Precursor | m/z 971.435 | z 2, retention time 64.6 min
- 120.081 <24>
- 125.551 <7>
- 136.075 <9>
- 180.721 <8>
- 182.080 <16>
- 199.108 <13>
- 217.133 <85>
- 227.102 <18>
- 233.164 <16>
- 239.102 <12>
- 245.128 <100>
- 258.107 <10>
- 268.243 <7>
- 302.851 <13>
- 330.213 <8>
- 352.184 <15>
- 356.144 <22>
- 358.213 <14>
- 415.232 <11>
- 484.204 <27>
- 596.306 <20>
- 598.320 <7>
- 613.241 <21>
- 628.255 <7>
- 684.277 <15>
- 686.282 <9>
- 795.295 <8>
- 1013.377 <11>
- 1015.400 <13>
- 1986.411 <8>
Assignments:
- internal PEEQ, 484.20
- Imm-F, 120.08
- internal PEE, 356.14
- internal PEEQE, 613.24
- y5, 596.31
- y1, 182.08
- internal PEEQEA, 684.28
- y3, 352.18
- internal LPF, 358.21
- b9, 1015.40
- y2, 239.10
- internal PFIG, 415.23
- Imm-Y, 136.08
- b6, 686.28
Matches:
* AMPEEQEAEMSLPFIGY | 0.90
Modifications: none | Intensity explained: 41% | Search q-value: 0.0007 | Precursor neutral mass: 1940.855 Da | Order not fixed by the main ion series: A1-Q6, E7-E9, M10-L12, P13-F14

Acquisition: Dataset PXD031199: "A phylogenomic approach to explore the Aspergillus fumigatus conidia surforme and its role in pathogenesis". Sample details: material: conidial surface peptides (trypsin shaving); medium: potato dextrose agar. Enzymatic digestion was performed using trypsin. Recorded on Q Exactive HF.